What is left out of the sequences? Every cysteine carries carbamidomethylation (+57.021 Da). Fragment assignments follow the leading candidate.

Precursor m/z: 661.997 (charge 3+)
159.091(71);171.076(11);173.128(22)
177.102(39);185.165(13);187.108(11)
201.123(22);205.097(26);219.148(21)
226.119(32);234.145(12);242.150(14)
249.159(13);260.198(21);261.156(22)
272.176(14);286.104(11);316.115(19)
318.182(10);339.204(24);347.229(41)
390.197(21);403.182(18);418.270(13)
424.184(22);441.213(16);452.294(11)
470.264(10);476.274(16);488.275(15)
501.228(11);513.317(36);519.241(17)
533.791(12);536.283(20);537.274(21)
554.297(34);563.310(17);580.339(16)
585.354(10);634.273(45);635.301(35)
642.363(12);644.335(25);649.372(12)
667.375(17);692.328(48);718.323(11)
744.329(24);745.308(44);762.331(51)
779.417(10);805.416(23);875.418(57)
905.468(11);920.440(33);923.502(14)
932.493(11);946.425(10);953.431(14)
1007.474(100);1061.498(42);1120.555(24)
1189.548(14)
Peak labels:
  159.09 imm(W)
  187.11 y2-NH3
  261.16 y3
  316.12 EEG internal
  339.20 PQL internal
  390.20 y4
  424.18 b4-NH3
  441.21 b4
  501.23 y5-H2O
  519.24 y5
  536.28 b5-H2O
  537.27 b5-NH3
  554.30 b5
  634.27 y6
  649.37 b6-H2O
  667.38 b6
  744.33 y7-H2O
  745.31 y7-NH3
  762.33 y7
  875.42 y8
  923.50 b8
  1061.50 y9
  1189.55 y10
Proposed peptides:
1. QSPQLLQQWIQDEEGGK (very high)
Calculated mass: 1982.9698 Da | Cleavages seen: 11 of 16 | Protein match: tRNA (guanine(37)-N(1))-methyltransferase (TRM5, P38793) | Location: 342-358 | Species: Saccharomyces cerevisiae | Observed mass: 1982.969 Da

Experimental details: The sample was sourced from Saccharomyces cerevisiae. The sample: method: Orbitrap Fusion Lumos, C-terminal FLAG tag dataset. Proteins were cut into peptides with trypsin.